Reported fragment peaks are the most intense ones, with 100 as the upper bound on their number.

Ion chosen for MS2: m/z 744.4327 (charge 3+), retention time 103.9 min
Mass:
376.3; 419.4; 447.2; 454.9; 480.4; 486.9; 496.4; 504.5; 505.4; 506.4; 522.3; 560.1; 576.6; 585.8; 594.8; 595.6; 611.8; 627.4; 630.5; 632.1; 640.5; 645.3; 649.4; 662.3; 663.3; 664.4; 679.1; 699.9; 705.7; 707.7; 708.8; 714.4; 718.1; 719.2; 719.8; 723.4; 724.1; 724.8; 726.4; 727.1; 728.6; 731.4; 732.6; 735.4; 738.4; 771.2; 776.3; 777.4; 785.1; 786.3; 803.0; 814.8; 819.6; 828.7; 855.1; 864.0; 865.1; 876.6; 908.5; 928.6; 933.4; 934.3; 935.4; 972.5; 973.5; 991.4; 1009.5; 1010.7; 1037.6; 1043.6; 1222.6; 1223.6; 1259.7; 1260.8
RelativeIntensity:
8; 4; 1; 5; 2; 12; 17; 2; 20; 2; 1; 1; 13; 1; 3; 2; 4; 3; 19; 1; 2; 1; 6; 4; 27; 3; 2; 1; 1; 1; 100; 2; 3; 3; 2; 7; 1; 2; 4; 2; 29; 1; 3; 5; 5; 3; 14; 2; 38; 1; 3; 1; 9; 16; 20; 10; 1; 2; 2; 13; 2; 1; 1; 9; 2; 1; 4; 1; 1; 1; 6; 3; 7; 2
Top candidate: unassigned

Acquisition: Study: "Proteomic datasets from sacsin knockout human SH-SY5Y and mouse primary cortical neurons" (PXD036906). The specimen is from Mus musculus. Proteins were proteolysed with trypsin. How were the ions fragmented? By CID. Fragment tolerance: 0.5 m/z.